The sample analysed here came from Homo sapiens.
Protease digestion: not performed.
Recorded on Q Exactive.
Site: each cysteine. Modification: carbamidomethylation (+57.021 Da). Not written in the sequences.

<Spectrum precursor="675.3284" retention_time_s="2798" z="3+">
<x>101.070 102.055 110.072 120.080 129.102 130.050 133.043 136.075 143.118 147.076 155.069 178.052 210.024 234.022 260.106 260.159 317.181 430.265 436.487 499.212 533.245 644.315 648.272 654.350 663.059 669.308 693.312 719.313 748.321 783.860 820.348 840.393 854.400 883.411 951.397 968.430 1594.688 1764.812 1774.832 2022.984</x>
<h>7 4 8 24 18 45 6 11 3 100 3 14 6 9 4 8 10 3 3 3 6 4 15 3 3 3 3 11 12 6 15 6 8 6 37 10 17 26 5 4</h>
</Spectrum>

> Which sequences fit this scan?
RNFDDATMKAGQCVIGLQ (prob. 0.99)

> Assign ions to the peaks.
y1 at 147.08 | y1-NH3 at 130.05 | b8 at 951.40 | b16 at 1764.81 | immonium F at 120.08 | b7 at 820.35 | b5 at 648.27 | b13++ at 748.32 | b6 at 719.31 | y3 at 317.18 | b15++ at 854.40 | y2 at 260.16 | immonium Q at 101.07 | b4 at 533.25 | immonium C(cam) at 133.04 | internal-CV at 260.11 | y4 at 430.27